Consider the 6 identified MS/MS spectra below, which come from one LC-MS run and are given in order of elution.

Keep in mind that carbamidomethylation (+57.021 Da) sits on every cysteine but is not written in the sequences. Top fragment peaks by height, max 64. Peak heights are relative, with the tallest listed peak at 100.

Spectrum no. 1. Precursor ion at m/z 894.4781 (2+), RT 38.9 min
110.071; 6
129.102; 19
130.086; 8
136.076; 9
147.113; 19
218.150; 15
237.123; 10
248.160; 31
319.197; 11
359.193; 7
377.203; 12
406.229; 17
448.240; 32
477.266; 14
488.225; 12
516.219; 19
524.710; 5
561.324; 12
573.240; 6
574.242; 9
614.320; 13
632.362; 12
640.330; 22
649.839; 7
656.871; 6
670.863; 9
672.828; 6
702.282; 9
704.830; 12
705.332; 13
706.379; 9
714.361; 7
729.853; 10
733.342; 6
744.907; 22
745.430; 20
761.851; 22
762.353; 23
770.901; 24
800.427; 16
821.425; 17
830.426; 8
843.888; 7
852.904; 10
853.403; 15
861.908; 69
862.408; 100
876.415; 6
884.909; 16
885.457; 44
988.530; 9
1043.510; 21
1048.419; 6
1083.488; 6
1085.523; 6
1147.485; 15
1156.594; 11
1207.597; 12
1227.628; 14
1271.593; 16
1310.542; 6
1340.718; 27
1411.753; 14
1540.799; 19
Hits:
- VAETRKDQDIAIAETK: confident
Assigned peaks:
y_1 +K	147.113
y_2 +T	248.160
y_3 +E	377.203
y_4 +A	448.240
y_5 +I	561.324
y_6 +A	632.362
y_9 +QDI	988.530
y_13 2+	744.907
b_7	800.427
b_9 +QD	1043.510
b_10 +I	1156.594
b_11 +A	1227.628
b_11 2+	614.320
b_12 +I	1340.718
b_12 2+	670.863
b_13 +A	1411.753
b_13 2+	706.379
b_14 +E	1540.799
b_14 2+	770.901
b_15 2+ +T	821.425
y_1-H2O	129.102
y_1-NH3	130.086
y_3-H2O	359.193
Probably co-isolated: TYGGHGEQM[Oxidation]AVYASTAK, 2+, precursor 893.91. Ions: y_2 218.150, y_3 319.197, y_4 406.229, y_5 477.266, b_5 516.219, b_6 573.240, y_6 640.330, b_7 702.282, b_10 1048.419, y_10 1085.523, b_11 1147.485, y_12 1271.593, b_12 1310.542

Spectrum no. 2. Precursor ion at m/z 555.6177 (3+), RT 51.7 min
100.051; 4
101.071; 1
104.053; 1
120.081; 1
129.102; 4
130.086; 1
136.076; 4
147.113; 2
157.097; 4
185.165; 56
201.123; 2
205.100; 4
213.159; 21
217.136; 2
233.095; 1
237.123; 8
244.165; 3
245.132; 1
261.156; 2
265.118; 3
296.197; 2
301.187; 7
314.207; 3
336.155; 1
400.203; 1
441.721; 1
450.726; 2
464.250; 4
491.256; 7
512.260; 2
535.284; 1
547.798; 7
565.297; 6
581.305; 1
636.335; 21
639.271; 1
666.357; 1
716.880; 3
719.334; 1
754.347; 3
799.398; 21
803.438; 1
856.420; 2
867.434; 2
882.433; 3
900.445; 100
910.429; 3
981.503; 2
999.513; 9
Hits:
- TMTGIQNDLRPGYAK: probable
Assigned peaks:
y_1 +K	147.113
y_5	535.284
y_10 2+	581.305
y_12 2+ +GI	666.357
y_13 2+ +T	716.880
b_2 +TM	233.095
y_1-H2O	129.102
y_1-NH3	130.086
y_2-NH3	201.123
a_2	205.100
imm(Q)	101.071
imm(M)	104.053
imm(Y)	136.076

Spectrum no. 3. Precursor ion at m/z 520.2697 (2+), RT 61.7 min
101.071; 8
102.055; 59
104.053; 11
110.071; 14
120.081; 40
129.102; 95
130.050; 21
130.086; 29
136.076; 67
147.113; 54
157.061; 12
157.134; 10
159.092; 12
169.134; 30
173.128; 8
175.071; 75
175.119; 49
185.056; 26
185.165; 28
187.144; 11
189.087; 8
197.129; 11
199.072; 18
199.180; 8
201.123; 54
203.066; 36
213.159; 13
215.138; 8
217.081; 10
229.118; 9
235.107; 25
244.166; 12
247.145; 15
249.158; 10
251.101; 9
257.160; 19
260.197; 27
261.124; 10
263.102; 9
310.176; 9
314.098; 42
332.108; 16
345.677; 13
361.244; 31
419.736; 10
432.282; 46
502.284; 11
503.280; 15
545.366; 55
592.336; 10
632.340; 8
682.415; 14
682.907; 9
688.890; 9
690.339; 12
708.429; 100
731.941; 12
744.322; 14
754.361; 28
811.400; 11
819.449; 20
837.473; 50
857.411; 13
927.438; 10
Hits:
- DSEYLATLK: confident
Assigned peaks:
y_1 +K	147.113
y_2 +L	260.197
y_3 +T	361.244
y_4 +A	432.282
y_5 +L	545.366
y_6 +Y	708.429
y_7 +E	837.473
b_2 +DS	203.066
b_3 +E	332.108
y_1-H2O	129.102
y_1-NH3	130.086
b_2-H2O	185.056
b_3-H2O	314.098
a_2	175.071
internal-TL-CO	187.144
internal-SE-CO	189.087
internal-TL-H2O	197.129
internal-SE-H2O	199.072
internal-TL	215.138
internal-SE	217.081
imm(E)	102.055
imm(Y)	136.076

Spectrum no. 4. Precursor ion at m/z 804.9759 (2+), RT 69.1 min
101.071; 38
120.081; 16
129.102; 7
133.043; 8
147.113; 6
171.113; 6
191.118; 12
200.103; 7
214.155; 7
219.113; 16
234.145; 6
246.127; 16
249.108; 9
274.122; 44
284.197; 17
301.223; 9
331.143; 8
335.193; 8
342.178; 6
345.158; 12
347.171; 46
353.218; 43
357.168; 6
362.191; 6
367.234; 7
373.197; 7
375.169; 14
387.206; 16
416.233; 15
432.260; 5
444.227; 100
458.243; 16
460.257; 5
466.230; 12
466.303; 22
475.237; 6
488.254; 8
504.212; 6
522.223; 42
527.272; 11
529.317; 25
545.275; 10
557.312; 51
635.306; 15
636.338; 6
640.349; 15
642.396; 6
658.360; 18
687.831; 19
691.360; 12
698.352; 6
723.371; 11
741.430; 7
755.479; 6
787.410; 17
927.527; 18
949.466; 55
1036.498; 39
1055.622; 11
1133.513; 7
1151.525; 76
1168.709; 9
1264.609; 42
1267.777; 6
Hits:
- ANGVVLKGDIPIGISR: probable
Assigned peaks:
y_4	432.260
y_6 +PI	642.396
y_7 +I	755.479
y_9 +GD	927.527
y_10 +K	1055.622
y_11 +L	1168.709
y_12 +V	1267.777
b_4	342.178

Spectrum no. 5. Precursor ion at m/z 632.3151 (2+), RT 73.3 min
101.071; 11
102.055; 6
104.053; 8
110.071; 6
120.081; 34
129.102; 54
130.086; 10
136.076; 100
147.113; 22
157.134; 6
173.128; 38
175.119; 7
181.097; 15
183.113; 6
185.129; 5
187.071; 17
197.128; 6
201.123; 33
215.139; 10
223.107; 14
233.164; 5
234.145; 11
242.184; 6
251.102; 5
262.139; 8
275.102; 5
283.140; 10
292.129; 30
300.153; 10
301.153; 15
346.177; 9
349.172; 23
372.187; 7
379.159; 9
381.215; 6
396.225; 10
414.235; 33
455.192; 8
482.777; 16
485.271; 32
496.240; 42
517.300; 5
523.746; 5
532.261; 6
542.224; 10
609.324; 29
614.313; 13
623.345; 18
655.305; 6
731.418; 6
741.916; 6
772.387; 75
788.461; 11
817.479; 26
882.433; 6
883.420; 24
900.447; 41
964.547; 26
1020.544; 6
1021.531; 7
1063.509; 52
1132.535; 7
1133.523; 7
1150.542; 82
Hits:
- ISYQYIFSDK: confident
Assigned peaks:
y_1 +K	147.113
y_2 +D	262.139
y_3 +S	349.172
y_4 +F	496.240
y_5 +I	609.324
y_6 +Y	772.387
y_7 +Q	900.447
y_8 +Y	1063.509
y_8 2+	532.261
y_9 +S	1150.542
b_2 +IS	201.123
b_5 +YQY	655.305
y_1-H2O	129.102
y_1-NH3	130.086
y_7-H2O	882.433
y_7-NH3	883.420
y_8-NH3 2+	523.746
y_9-H2O	1132.535
y_9-NH3	1133.523
b_2-H2O	183.113
b_3-H2O	346.177
a_2	173.128
internal-SY-CO	223.107
internal-SY	251.102
internal-YQ	292.129
internal-SYQ	379.159
internal-YQY	455.192
internal-SYQY	542.224
imm(Q)	101.071
imm(F)	120.081
imm(Y)	136.076

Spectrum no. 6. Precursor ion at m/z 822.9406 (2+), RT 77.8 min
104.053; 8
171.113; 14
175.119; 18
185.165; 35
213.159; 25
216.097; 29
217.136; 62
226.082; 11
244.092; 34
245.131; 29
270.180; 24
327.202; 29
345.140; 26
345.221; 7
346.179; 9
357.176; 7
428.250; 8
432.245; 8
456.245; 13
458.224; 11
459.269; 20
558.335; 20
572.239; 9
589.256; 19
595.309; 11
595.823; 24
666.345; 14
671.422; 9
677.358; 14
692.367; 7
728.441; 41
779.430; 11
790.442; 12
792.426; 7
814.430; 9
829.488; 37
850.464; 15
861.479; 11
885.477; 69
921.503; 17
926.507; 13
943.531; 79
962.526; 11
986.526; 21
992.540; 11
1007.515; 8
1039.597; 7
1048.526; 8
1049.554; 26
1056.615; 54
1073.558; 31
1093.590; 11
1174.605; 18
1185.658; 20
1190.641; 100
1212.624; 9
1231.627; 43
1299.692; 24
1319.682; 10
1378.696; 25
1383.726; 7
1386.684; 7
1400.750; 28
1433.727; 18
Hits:
- MITNELNTGLVNAVR: confident
Assigned peaks:
y_1 +R	175.119
y_3 +AV	345.221
y_4 +N	459.269
y_5 +V	558.335
y_6 +L	671.422
y_7 +G	728.441
y_8 +T	829.488
y_9 +N	943.531
y_10 +L	1056.615
y_11 +E	1185.658
y_12 +N	1299.692
y_13 +T	1400.750
b_2 +MI	245.131
b_3 +T	346.179
y_9-NH3	926.507
y_10-NH3	1039.597
y_13-NH3	1383.726
y_13-NH3 2+	692.367
b_5-NH3	572.239
a_2	217.136
precursor-NH3 2+	814.430
internal-GLV	270.180
internal-TNE	345.140
internal-NEL	357.176
internal-ITNE	458.224
imm(M)	104.053
Probably co-isolated: IVNEPTAAALAYGLDK, 2+, precursor 823.44. Ions: b_2 213.159, b_3 327.202, y_4 432.245, b_4 456.245, y_5 595.309, y_6 666.345, y_7 779.430, y_8 850.464, y_9 921.503, y_10 992.540, y_11 1093.590, y_12 1190.641, y_13 1319.682, y_14 1433.727

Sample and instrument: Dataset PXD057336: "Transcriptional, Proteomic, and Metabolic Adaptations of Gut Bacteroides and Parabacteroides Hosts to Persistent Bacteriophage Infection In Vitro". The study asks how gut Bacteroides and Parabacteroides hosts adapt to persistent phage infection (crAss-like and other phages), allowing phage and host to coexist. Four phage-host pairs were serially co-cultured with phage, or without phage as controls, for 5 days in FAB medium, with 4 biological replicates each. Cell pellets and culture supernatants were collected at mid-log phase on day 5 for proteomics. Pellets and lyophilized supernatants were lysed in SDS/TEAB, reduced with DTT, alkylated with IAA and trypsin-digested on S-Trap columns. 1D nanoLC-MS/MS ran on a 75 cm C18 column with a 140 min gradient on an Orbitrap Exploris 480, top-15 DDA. Proteolysis: trypsin. The spectra come from Orbitrap Exploris 480, and fragmentation was by HCD.